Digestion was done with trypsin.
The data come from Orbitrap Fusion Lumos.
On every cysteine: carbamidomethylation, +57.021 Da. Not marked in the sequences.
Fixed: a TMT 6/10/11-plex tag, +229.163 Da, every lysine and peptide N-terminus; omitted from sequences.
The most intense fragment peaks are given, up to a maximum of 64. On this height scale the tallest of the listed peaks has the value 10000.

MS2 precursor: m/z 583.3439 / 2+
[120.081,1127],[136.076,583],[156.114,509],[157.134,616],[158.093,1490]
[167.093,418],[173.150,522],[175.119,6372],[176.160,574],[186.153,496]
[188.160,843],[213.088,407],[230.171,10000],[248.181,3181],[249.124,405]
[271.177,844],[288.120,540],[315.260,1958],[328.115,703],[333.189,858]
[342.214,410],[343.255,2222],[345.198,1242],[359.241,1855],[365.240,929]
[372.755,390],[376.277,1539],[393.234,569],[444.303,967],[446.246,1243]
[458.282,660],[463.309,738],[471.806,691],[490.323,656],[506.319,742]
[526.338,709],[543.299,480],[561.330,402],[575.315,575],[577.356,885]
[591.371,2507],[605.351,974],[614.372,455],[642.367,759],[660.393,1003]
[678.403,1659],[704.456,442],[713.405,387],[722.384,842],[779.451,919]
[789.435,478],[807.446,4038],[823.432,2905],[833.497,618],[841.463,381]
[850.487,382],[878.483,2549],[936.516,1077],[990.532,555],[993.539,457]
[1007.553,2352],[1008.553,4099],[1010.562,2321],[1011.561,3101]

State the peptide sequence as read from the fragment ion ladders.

In neutral form, the 2+ precursor at m/z 583.3439 has a mass of 1164.673 Da.

From the C-terminus, the y series, with water plus one proton (19.018) as its origin:
y1 175.119: +156.101 = R
y3 359.241: +184.122 = tentatively A + L/I, order unknown
y5 575.315: +216.074 = tentatively D + T, or E + S, order unknown
y6 722.384: +147.069 = F
y7 823.432: +101.048 = T
From the final y ion to the full peptide (MH+): 342.25 = L/I with the terminal +229.16

Start at 1.007 (a proton) and follow the b series from the N-terminus:
b1 343.255: +342.248 = L/I with the terminal +229.16
b2 444.303: +101.048 = T
b3 591.371: +147.068 = F
b4 678.403: +87.032 = S
b5 807.446: +129.043 = E
b6 878.483: +71.037 = A
Mass difference, last b ion to MH+ minus H2O: 269.19 = tentatively L/I + R, order unknown

From b 878.483, y 175.119 and the neutral mass: 113.09 = L/I

The match is LTFSEAIR (calculated mass 1164.671 Da). The steps do not tell L from I, so the letters chosen there are not shown by the ladders.

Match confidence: 0.99
Assigned peaks: 120.08 = imm(F); 158.09 = y1-NH3; 175.12 = y1; 230.17 = cleaved tag; 271.18 = y2-NH3; 288.12 = internal SEA; 315.26 = a1; 342.21 = y3-NH3; 343.26 = b1; 359.24 = y3; 444.30 = b2; 575.32 = y5; 591.37 = b3; 660.39 = b4-H2O; 678.40 = b4; 722.38 = y6; 779.45 = a5; 789.44 = b5-H2O; 807.45 = b5; 823.43 = y7; 850.49 = a6; 878.48 = b6